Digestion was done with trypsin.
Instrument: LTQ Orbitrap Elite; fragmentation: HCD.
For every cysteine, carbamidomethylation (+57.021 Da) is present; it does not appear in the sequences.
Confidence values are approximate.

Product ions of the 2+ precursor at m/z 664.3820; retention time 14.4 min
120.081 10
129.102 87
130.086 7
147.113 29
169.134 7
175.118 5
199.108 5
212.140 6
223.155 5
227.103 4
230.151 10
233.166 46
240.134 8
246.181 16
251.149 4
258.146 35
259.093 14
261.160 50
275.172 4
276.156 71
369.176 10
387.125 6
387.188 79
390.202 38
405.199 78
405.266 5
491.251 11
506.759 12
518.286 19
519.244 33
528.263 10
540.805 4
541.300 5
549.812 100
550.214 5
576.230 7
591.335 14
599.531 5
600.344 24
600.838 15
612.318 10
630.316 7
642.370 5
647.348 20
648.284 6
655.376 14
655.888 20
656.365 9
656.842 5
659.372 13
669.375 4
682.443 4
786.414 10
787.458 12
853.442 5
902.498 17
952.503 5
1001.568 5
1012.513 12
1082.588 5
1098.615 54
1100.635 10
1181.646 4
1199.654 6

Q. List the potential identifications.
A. KTPVDKGGIGEVK
Confidence: very strong
Also possible: nothing close

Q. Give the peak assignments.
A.
549.812: y11++
129.102: y1-H2O+
1098.615: y11+
147.113: y1+
600.344: y12++
902.498: y9+
246.181: y2+
655.376: precursor-H2O++
591.335: b12++
659.372: y7+
787.458: y8+
230.151: b2+
130.086: y1-NH3+
212.140: b2-H2O+
1199.654: y12+
1082.588: b11+
541.300: b5+
1001.568: y10+
1181.646: b12+
540.805: y11-H2O++